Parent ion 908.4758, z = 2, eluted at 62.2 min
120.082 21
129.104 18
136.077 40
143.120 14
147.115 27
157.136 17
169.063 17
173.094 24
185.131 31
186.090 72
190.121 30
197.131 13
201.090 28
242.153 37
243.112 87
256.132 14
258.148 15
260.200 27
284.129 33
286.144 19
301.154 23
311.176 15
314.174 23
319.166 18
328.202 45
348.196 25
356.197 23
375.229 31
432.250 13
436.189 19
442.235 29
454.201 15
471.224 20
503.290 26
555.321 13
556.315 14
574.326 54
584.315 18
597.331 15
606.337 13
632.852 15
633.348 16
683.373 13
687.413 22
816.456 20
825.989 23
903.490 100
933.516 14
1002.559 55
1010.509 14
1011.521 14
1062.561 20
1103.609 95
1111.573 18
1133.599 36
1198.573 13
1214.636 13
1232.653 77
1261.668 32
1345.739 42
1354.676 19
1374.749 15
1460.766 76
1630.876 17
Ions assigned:
147.115: y1 +K
260.200: y2 +L
375.229: y3 +D
503.290: y4 +Q
574.326: y5 +A
687.413: y6 +I
816.456: y7 +E
903.490: y8 +S
1002.559: y9 +V
1103.609: y10 +T
1232.653: y11 +E
1345.739: y12 +L
1460.766: y13 +D
1630.876: y15 +GI
186.090: b2 +GQ
243.112: b3 +G
356.197: b4 +I
471.224: b5 +D
584.315: b6 +L
129.104: y1-H2O
556.315: y5-H2O
1214.636: y11-H2O
169.063: b2-NH3
454.201: b5-NH3
328.202: a4
157.136: internal-IA-CO
185.131: internal-IA
286.144: internal-GID
Likeliest peptide: GQGIDLETVSEIAQDLK
Confidence: strong
Elemental formula: C77H130N20O30
Monoisotopic mass: 1814.9262 Da
Error: +6.0 ppm
Matched intensity: 59%
Bonds covered: 15 of 16
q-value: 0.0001
Likely co-fragmented peptide: AELQIQAEAMTAALVEK, 2+, precursor 908.49. Ions: b2 201.090, b3 314.174, b4 442.235, b5 555.321, y9 933.516, y10 1062.561, y11 1133.599, y12 1261.668, y13 1374.749

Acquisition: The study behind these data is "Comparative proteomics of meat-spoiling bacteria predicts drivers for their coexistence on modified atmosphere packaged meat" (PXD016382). Sample conditions: material: bacterial cells; medium: meat simulation medium; time: exponential growth phase. The protein sample was treated with trypsin for digestion. Recorded with HCD fragmentation (instrument: Q Exactive HF-X).